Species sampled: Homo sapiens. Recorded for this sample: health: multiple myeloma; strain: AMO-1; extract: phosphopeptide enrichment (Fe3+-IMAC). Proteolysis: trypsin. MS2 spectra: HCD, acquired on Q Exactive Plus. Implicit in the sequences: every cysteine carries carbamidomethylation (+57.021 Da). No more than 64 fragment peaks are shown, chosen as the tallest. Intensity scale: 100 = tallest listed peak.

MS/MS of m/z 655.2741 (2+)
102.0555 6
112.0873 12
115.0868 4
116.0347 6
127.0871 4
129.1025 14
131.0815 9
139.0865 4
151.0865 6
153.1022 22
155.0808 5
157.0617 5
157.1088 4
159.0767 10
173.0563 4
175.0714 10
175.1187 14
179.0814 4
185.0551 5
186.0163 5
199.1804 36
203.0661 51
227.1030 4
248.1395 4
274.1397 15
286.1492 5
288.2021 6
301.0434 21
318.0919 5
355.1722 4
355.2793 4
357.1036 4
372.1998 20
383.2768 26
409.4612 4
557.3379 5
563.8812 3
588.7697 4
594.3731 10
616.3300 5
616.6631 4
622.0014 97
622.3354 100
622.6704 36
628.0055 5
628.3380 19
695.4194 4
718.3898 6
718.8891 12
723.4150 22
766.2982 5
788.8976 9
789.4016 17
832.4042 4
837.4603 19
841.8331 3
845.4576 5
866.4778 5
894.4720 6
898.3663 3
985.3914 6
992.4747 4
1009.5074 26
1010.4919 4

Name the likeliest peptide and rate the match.
LIRGPGENGDDS[Phospho]
Reliability: 99%
Alternative assignments: none found

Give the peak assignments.
102.0555 is imm(E) | 112.0873 is imm(R-17) | 186.0163 is y1 | 199.1804 is a2 | 203.0661 is y2-98 | 301.0434 is y2 | 318.0919 is y3-98 | 355.2793 is a3 | 383.2768 is b3 | 594.3731 is b6 | 695.4194 is a7 | 723.4150 is b7 | 837.4603 is b8 | 894.4720 is b9 | 985.3914 is y10-98 | 992.4747 is b10-17 | 1009.5074 is b10

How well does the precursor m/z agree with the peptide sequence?
Theory gives m/z 655.2746; the error is then -0.8 ppm.